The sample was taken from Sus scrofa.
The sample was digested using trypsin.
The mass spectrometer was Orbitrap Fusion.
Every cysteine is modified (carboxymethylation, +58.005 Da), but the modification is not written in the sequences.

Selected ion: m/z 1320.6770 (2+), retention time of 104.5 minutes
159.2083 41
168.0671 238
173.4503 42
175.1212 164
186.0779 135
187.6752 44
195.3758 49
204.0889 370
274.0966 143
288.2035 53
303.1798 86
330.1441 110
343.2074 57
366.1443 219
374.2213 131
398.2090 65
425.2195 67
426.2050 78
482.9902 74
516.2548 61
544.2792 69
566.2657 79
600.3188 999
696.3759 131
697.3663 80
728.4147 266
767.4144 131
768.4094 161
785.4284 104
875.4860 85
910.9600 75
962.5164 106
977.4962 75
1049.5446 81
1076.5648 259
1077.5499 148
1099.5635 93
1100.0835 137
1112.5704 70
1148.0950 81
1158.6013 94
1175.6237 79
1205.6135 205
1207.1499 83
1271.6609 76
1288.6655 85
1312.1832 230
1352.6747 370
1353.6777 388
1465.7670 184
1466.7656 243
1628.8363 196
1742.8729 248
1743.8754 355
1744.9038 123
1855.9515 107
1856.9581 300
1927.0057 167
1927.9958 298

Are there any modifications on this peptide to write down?
Negative.

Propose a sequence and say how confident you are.
GGNTLTGLALNYIFENSFKPEAGAR 0.99

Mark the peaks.
600.3188: y6, 1353.6777: y12 isotope, 1352.6747: y12, 1743.8754: y15 isotope, 1927.9958: y17 isotope, 728.4147: y7, 1076.5648: y10, 1742.8729: y15, 1466.7656: y13 isotope, 1312.1832: precursor-NH3 2+, 1205.6135: y11, 1628.8363: y14, 1465.7670: y13, 1927.0057: y17, 175.1212: y1, 768.4094: b9-NH3, 374.2213: y4, 767.4144: b9-H2O, 696.3759: b8-H2O, 330.1441: b4, 1855.9515: y16, 962.5164: y9, 785.4284: b9, 1158.6013: b12-NH3, 1099.5635: y20 2+, 303.1798: y3, 875.4860: y8, 697.3663: b8-NH3, 1175.6237: b12, 426.2050: b5-NH3, 1271.6609: b13-NH3, 544.2792: b6, 425.2195: b5-H2O